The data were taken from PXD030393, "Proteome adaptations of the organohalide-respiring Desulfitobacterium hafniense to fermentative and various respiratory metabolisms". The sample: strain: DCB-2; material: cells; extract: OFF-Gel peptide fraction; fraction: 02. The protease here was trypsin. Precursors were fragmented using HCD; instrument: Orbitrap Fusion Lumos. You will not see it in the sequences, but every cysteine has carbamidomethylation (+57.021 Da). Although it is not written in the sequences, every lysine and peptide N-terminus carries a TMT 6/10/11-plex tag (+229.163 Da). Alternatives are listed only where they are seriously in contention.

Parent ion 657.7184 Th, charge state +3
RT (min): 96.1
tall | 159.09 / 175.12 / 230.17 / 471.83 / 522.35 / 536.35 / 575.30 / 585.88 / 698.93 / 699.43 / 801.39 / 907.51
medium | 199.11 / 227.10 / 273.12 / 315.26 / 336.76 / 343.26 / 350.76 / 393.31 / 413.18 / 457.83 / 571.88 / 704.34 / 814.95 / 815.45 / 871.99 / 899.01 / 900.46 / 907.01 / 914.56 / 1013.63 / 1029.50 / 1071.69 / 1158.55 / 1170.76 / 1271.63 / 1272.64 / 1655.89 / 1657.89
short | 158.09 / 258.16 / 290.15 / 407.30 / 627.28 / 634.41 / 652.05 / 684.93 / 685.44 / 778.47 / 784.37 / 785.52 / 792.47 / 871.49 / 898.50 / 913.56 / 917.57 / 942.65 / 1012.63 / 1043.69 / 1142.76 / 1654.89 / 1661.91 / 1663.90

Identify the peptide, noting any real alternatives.
LKLEEVPEWVDR
Posterior probability: 99%

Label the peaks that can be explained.
y1-NH3+ at 158.09; imm. W at 159.09; y1+ at 175.12; internal PE-CO at 199.11; internal PE at 227.10; intact tag at 230.17; y2-NH3+ at 273.12; y2+ at 290.15; a1+ at 315.26; b1+ at 343.26; b2++ at 350.76; b3++ at 407.30; internal PEW at 413.18; b4++ at 471.83; b5++ at 536.35; y4+ at 575.30; b6++ at 585.88; internal PEWVD at 627.28; b7++ at 634.41; prec-NH3+++ at 652.05; b8++ at 698.93; b8++ isotope at 699.43; y5+ at 704.34; y6-NH3+ at 784.37; y6+ at 801.39; y11++ at 814.95; y11++ isotope at 815.45; y7+ at 900.46; b4+ at 942.65; y8+ at 1029.50; a5+ at 1043.69; b5+ at 1071.69; a6+ at 1142.76; y9+ at 1158.55; b6+ at 1170.76; y10+ at 1271.63; y10+ isotope at 1272.64

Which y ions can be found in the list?
y1, y2, y4, y5, y6, y7, y8, y9, y10 and y11.

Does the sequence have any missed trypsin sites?
Missed cleavages: 1; C-terminal to K2.

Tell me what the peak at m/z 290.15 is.
m/z 290.15 is due to y2+, that is, the last 2 residues (DR), charge 1+.